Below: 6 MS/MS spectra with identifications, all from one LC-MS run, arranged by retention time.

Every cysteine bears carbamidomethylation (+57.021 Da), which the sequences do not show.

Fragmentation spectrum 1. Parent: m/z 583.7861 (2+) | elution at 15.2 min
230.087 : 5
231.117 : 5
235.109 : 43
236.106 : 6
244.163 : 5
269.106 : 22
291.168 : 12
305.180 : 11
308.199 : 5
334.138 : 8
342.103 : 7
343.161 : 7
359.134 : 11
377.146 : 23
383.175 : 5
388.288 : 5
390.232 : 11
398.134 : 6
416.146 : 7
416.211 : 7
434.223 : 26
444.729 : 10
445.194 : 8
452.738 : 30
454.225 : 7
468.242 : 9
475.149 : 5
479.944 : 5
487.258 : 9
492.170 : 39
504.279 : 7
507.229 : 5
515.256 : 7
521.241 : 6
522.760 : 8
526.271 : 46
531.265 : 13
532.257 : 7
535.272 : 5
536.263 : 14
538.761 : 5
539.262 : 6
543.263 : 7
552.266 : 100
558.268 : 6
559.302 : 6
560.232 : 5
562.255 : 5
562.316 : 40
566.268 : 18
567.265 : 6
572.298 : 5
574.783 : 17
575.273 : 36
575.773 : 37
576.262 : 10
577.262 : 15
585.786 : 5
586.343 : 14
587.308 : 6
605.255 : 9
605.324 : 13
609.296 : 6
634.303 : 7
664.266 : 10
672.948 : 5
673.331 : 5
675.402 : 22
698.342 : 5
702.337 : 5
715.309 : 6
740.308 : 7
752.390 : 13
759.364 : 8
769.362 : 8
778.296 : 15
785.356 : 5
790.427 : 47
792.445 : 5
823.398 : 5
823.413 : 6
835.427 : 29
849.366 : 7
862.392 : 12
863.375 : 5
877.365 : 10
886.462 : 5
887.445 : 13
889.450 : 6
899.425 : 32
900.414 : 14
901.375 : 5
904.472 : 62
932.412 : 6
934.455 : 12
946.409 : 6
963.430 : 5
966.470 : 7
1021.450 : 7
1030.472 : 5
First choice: DFNDIKETGK
Conf.: almost certain
Chemical formula: C50H79N13O19
Peaks accounted for:
mz,ion
235.109,a2
305.180,y3
343.161,int. NDI
359.134,b3-H2O
377.146,b3
416.211,y4-H2O
434.223,y4
452.738,y8^2
475.149,b4-NH3
492.170,b4
526.271,y9^2
562.316,y5
574.783,precursor-H2O^2
575.273,precursor-NH3^2
575.773,precursor-NH3^2 iso1
577.262,a5
605.255,b5
675.402,y6
790.427,y7
862.392,b7
886.462,y8-H2O
887.445,y8-NH3
904.472,y8
946.409,b8-NH3
963.430,b8
Further peaks fit a co-eluting peptide: HMM[Oxidation]FTNVSGK (2+), giving b2 269.106, y3 291.168, y4 390.232, y5 504.279, y6 605.324, y7 752.390, b6 778.296, b7 877.365, y8 899.425, y9 1030.472

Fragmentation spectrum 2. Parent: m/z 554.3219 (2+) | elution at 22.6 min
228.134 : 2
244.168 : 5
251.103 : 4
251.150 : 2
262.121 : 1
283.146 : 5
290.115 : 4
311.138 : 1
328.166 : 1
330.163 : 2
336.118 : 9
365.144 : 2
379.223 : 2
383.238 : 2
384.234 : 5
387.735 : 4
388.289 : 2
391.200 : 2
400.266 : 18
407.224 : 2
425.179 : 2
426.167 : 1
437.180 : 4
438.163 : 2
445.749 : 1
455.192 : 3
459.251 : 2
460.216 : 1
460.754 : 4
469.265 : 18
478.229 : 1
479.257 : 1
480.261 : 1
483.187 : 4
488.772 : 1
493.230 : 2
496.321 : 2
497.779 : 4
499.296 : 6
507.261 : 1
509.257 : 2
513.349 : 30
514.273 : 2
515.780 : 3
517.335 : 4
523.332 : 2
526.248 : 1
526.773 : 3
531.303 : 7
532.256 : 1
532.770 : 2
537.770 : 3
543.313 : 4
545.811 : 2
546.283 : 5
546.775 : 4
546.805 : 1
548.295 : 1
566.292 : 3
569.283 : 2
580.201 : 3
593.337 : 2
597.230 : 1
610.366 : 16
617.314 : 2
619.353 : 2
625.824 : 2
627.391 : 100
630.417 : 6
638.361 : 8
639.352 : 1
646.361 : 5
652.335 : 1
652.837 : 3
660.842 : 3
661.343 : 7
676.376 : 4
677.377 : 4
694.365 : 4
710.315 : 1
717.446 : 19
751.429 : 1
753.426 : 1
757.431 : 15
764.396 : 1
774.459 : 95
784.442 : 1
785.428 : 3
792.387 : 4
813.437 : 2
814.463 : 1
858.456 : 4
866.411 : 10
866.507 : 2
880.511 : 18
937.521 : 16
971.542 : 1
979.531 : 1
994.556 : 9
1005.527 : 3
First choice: LNYSLELKK
Conf.: highly likely
Chemical formula: C51H86N12O15
Peaks accounted for:
mz,ion
228.134,b2
388.289,y3
391.200,b3
460.216,b4-H2O
478.229,b4
488.772,y8-H2O^2
497.779,y8^2
517.335,y4
545.811,precursor-NH3^2
630.417,y5
717.446,y6
880.511,y7
994.556,y8
Further peaks fit a co-eluting peptide: GDYFNIRPK (2+), giving y2 244.168, b3 336.118, y3 400.266, b4 483.187, y4 513.349, b5 597.230, y5 627.391, b6 710.315, y6 774.459, b7 866.411, y7 937.521

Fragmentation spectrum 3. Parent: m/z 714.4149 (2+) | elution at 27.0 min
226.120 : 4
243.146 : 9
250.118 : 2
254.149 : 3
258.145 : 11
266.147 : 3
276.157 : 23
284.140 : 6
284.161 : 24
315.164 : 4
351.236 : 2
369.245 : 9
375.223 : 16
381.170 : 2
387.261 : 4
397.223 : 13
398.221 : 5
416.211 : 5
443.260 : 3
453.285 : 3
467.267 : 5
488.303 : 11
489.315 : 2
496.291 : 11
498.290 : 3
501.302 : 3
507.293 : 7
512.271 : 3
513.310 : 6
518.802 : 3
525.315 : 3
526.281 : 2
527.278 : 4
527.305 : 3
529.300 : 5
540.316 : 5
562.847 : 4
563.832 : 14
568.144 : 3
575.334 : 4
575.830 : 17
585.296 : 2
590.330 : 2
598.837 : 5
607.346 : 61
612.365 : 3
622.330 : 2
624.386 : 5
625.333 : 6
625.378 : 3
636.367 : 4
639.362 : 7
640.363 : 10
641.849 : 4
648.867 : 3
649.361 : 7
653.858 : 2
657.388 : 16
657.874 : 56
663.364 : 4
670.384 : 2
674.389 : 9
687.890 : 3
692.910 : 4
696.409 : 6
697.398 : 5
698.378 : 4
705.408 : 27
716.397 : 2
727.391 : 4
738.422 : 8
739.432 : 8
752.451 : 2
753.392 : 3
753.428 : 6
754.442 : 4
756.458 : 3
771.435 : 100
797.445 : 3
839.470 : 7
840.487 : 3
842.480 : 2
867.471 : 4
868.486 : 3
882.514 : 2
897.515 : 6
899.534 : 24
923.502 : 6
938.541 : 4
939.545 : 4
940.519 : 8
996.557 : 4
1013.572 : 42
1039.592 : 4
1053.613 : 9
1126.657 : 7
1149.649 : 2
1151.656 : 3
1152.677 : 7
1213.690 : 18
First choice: LTSINKPWLVEK
Conf.: almost certain
Chemical formula: C67H110N16O18
Peaks accounted for:
mz,ion
243.146,int. NK
258.145,y2-H2O
276.157,y2
284.140,int. PW
284.161,b3-H2O
315.164,int. SIN
375.223,y3
397.223,int. PWL
416.211,int. TSIN
443.260,int. SINK
488.303,y4
496.291,int. PWLV
498.290,y8-H2O^2
501.302,a5
507.293,y8^2
512.271,b5-NH3
518.802,b9-NH3^2
525.315,int. KPWL
527.305,b9^2
529.300,b5
563.832,y9^2
598.837,y10-NH3^2
607.346,y10^2
625.333,int. PWLVE
640.363,b6-NH3
648.867,y11-H2O^2
649.361,y11-NH3^2
657.388,b6
657.874,y11^2
674.389,y5
705.408,precursor-H2O^2
753.428,y6-H2O
754.442,b7
771.435,y6
882.514,y7-NH3
899.534,y7
923.502,b8-NH3
940.519,b8
996.557,y8-NH3
1013.572,y8
1053.613,b9
1126.657,y9
1152.677,b10
1213.690,y10

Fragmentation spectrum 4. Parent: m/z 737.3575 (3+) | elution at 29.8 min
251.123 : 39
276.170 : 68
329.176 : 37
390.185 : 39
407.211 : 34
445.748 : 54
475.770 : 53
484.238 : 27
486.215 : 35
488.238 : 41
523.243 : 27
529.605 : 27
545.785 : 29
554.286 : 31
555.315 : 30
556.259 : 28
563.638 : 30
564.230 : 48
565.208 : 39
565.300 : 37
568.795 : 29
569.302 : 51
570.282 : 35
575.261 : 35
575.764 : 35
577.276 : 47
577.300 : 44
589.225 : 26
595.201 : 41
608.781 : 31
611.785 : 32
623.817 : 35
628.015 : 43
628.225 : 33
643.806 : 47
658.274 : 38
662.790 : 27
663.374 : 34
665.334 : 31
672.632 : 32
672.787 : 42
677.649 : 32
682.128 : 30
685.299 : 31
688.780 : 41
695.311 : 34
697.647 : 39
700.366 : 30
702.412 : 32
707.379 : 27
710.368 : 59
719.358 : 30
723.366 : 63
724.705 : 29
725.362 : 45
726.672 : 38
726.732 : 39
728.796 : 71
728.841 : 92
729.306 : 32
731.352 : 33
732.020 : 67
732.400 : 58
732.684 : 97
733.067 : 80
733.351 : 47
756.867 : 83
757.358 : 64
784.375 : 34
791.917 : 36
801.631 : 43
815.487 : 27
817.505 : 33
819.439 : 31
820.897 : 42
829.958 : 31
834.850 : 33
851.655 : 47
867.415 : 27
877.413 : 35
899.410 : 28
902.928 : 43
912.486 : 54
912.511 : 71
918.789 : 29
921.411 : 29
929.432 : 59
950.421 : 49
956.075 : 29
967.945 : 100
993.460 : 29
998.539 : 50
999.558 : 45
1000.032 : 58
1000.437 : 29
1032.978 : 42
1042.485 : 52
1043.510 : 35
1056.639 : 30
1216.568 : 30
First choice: KFMYQFNDEGNLKDYAVK
Conf.: highly likely
Chemical formula: C101H148N24O30S
Peaks accounted for:
mz,ion
276.170,b2
390.185,b3-NH3
407.211,b3
475.770,y8^2
568.795,y10^2
570.282,b4
577.300,y5-H2O
731.352,precursor-H2O^3
756.867,y13^2
820.897,y14^2
967.945,y16^2
1032.978,y17-NH3^2

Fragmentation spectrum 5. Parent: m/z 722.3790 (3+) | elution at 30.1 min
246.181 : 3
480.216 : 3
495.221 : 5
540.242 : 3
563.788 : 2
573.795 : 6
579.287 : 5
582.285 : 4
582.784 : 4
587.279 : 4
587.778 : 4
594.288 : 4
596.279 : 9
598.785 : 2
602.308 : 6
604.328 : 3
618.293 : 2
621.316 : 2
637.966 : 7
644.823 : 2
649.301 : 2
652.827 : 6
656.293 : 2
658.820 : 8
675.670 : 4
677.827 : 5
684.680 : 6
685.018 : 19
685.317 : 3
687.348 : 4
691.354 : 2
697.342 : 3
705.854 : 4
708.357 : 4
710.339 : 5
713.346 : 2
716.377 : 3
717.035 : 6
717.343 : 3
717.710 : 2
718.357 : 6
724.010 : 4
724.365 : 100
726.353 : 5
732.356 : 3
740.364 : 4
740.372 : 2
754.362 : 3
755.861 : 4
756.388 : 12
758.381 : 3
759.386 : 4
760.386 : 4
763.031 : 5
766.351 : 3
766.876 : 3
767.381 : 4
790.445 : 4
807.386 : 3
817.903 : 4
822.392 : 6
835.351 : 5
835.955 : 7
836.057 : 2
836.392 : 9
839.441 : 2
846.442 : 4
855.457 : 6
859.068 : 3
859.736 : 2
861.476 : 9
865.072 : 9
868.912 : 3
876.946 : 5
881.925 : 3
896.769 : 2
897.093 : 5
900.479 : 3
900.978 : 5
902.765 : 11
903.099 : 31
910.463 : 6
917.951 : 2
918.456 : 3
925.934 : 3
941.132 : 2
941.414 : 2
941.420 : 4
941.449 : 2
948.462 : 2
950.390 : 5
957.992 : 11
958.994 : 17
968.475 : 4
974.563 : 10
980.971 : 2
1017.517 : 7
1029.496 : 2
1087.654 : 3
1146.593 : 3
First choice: IHDEPNEDKLIAMQTVIAK
Conf.: almost certain
Chemical formula: C94H157N25O31S
Peaks accounted for:
mz,ion
495.221,b4
587.279,b10-H2O^2
587.778,b10-NH3^2
596.279,b10^2
652.827,b11^2
684.680,y18^3
716.377,precursor-H2O^3
790.445,y7
817.903,b14^2
835.351,b7
835.955,y15^2
861.476,y8
900.479,y16^2
900.978,y16^2 iso1
917.951,b16^2
918.456,b16^2 iso1
950.390,b8
957.992,y17^2
974.563,y9
1017.517,y18-H2O^2
1087.654,y10

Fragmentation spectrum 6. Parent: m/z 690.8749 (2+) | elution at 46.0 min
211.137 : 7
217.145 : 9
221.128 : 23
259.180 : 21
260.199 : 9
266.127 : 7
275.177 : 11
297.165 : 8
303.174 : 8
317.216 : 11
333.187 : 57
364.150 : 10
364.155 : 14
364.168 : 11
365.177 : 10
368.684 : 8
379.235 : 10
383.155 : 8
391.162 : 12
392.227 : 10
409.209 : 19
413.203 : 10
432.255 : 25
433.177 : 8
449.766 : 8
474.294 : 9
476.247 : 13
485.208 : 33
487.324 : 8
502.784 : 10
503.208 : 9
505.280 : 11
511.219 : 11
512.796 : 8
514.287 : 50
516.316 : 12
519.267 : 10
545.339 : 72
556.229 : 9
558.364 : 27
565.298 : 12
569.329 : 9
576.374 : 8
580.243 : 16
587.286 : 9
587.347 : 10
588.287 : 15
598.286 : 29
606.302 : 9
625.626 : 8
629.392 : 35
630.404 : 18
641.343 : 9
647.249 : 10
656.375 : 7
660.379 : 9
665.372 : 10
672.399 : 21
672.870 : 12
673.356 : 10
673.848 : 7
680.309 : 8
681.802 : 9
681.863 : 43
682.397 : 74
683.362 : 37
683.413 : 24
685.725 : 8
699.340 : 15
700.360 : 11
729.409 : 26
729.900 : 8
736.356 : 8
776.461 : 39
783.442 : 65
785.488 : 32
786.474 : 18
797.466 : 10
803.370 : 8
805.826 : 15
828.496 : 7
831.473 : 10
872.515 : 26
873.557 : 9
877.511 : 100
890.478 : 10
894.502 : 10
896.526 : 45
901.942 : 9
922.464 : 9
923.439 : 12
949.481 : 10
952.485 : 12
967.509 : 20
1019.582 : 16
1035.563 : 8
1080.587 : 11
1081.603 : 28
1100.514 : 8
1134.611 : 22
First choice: IGEGFTFLDLLR
Conf.: almost certain
Chemical formula: C65H101N15O18
Peaks accounted for:
mz,ion
512.796,y8^2
516.316,y4
587.286,b6-H2O
629.392,y5
681.863,precursor-H2O^2
776.461,y6
877.511,y7
1081.603,y9
Further peaks fit a co-eluting peptide: TFDFSLNAGLGLK (2+), giving y3 317.216, b3 364.150, y5 487.324, b4 511.219, y6 558.364, y7 672.399, y8 785.488, y9 872.515, y10 1019.582, y11 1134.611

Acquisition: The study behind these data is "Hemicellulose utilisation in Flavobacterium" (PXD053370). Species sampled: Flavobacterium sp. F52. Conditions of this sample: strain: DSM2064 (UW101); material: whole cells; medium: minimal A medium with xyloglucan. Protease: trypsin. Mass spectrometer used: Orbitrap Fusion.